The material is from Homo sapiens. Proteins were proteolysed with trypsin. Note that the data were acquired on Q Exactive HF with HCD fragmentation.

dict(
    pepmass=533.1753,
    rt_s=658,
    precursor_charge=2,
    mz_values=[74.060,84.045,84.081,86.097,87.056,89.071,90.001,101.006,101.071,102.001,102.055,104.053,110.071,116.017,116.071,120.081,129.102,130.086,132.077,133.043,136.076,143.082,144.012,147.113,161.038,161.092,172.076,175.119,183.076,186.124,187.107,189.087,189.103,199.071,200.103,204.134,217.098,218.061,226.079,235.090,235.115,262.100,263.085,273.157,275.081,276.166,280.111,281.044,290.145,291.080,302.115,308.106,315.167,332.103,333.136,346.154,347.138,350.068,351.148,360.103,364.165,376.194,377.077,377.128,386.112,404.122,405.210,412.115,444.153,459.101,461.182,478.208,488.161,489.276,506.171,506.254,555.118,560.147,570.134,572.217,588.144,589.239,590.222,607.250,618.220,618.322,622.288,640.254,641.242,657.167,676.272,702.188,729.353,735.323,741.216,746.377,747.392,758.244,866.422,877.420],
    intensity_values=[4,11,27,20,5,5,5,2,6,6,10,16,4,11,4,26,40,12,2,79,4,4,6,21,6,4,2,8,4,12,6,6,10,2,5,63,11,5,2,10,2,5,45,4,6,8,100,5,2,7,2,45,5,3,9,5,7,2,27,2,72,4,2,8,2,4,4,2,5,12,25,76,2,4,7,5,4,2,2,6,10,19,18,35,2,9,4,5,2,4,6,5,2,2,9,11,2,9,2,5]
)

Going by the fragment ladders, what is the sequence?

Neutral mass 1064.336 Da (precursor m/z 533.1753, 2+).

From the C-terminus, the y series, with water plus one proton (19.018) as its origin:
y1 147.113: +128.095 = K
y2 204.134: +57.021 = G
y3 364.165: +160.031 = C(+57.02)
y4 478.208: +114.043 = N
y5 607.250: +129.042 = E
y6 758.244: +150.994 = C(+47.98)
MH+ exceeds the last y ion by 307.10, corresponding to a gap consistent with C(+57.02) + F

We read the b series from the N-terminus, starting from a proton (1.007):
b2 308.106: +307.099 = a gap consistent with C(+57.02) + F
b3 459.101: +150.995 = C(+47.98)
b4 588.144: +129.043 = E
b5 702.188: +114.044 = N
Gap from the last b ion to MH+ - H2O: 345.14 = a gap, left open

Partial sequence: (307.099 Da)C[+47.9847]ENC[+57.0215]GK.

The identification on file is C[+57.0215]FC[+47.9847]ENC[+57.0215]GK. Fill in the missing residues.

307.099 Da is C[+57.0215]F, whose residues add up to 307.099.
Total: 1064.336 Da calculated, 1064.336 Da from the precursor.

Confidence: high, 90%
Assignments: 84.045 [imm. E-H2O]; 84.081 [imm. K-NH3]; 87.056 [imm. N]; 102.055 [imm. E]; 120.081 [imm. F]; 129.102 [y1-H2O]; 130.086 [y1-NH3]; 133.043 [a1]; 147.113 [y1]; 186.124 [y2-H2O]; 187.107 [y2-NH3]; 204.134 [y2]; 218.061 [internal-C[+57.0215]G]; 275.081 [internal-NC[+57.0215]]; 280.111 [a2]; 281.044 [internal-C[+47.9847]E]; 308.106 [b2]; 332.103 [internal-NC[+57.0215]G]; 346.154 [y3-H2O]; 347.138 [y3-NH3]; 364.165 [y3]; 386.112 [internal-ENC[+57.0215]-H2O]; 404.122 [internal-ENC[+57.0215]]; 444.153 [y7-H2O^2]; 459.101 [b3]; 461.182 [y4-NH3]; 478.208 [y4]; 555.118 [internal-C[+47.9847]ENC[+57.0215]]; 560.147 [a4]; 570.134 [b4-H2O]; 588.144 [b4]; 589.239 [y5-H2O]; 590.222 [y5-NH3]; 607.250 [y5]; 702.188 [b5]; 741.216 [y6-NH3]; 758.244 [y6]